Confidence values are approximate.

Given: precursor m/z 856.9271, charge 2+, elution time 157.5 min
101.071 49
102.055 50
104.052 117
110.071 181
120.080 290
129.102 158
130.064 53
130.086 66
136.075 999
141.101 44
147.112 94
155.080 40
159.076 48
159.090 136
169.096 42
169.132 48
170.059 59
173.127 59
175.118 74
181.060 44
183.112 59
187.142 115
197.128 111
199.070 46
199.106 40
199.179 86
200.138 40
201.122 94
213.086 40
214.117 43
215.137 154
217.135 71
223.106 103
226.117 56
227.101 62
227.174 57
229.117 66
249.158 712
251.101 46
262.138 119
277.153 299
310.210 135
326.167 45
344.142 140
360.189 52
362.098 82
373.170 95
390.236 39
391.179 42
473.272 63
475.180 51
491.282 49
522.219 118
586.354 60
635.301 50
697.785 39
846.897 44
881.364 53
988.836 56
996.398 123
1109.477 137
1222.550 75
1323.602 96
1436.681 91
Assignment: YILTLLDDMIMEDK (near certain)
Mods: none; Molecular formula: C76H125N15O25S2; Bond coverage: 11 of 13; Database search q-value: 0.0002; Source protein: V-type proton ATPase subunit H (bma-vha-15, A0A0K0JKD9); Position in protein: 98-111; Species: Brugia malayi; Precursor neutral mass: 1711.840 Da; Order not fixed by the main ion series: Y1-I2, D8-M9
Annotation:
147.112 → y1
262.138 → y2
391.179 → y3
522.219 → y4
635.301 → y5
881.364 → y7
996.398 → y8
1109.477 → y9
1222.550 → y10
1323.602 → y11
1436.681 → y12
277.153 → b2
390.236 → b3
491.282 → b4
129.102 → y1-H2O
130.086 → y1-NH3
373.170 → y3-H2O
473.272 → b4-H2O
586.354 → b5-H2O
249.158 → a2
187.142 → internal LT-CO
197.128 → internal LT-H2O
199.179 → internal IL-CO
201.122 → internal LD-CO
215.137 → internal LT
227.174 → internal IL
229.117 → internal LD
344.142 → internal LDD
362.098 → internal DDM
475.180 → internal LDDM
102.055 → imm(E)
104.052 → imm(M)
136.075 → imm(Y)

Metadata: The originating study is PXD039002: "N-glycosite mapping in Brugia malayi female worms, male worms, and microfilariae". Species of origin: Brugia malayi. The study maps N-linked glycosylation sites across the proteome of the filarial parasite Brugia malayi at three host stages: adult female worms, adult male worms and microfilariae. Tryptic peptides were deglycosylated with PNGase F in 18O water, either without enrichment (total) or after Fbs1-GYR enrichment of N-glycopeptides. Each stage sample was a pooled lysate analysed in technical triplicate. Conditions of this sample: material: microfilariae; time: microfilariae; treatment: PNGase F deglycosylation in 18O water; extract: total tryptic peptides (no enrichment). The digesting enzyme was trypsin. Mass spectrometer Q Exactive, fragmentation HCD.